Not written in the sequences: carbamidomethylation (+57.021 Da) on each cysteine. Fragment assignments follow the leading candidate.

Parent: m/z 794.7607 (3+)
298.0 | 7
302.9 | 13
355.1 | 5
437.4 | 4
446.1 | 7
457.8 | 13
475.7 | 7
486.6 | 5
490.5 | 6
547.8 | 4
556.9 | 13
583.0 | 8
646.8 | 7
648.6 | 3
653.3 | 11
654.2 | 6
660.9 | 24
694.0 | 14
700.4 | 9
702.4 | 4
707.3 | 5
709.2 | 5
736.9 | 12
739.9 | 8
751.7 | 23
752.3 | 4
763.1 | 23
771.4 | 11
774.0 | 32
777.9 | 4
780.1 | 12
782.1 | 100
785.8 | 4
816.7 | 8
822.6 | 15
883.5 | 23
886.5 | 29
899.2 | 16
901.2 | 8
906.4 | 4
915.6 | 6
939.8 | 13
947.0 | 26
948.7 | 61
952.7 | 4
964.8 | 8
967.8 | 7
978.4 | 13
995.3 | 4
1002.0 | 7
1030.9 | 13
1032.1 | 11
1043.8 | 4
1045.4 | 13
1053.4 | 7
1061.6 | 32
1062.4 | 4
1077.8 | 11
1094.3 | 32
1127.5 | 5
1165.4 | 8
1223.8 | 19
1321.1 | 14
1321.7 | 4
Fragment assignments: y10 at 1094.3, y10++ at 547.8, y11 +E at 1223.8, y12++ +P at 660.9, y19++ at 1077.8, y20++ +V at 1127.5, b17++ at 948.7, y3-H2O at 355.1, b6-NH3 at 653.3, b9-NH3 at 1045.4, b6-NH3 13C at 654.2
Candidate sequences: {"QVILESMNFPEPVIEVAIEPK": "99%"}
Formula: C109H176N24O33S
Calculated monoisotopic mass: 2381.2552 Da
Precursor mass error: +2.1 ppm
Intensity explained: 23%
From protein: Elongation factor G (fusA, A0A2T5IP98)
Protein positions: 395-415
Taxon: Trichococcus patagoniensis
Neutral mass: 2381.260 Da
Residues the ladder does not order: I3-F9, P12-A17, I18-K21

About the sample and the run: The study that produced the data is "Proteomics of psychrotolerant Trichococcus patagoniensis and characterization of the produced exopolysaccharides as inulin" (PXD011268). Taxonomy: Trichococcus patagoniensis. Cells lysed by French press; 40 µg protein run briefly on SDS gel, Coomassie stained, reduced and carbamidomethylated, cut into 4 slices, in-gel trypsin digestion; nanoLC–LTQ-Orbitrap XL MS/MS. Conditions of this sample: strain: DSM 18806T; material: cells; treatment: growth at 30 °C; extract: French press lysate, in-gel tryptic digest; fraction: gel slice a. The peptides result from digestion with trypsin. Fragmentation by CID. Low-resolution MS/MS; allow 0.5 m/z on fragment masses.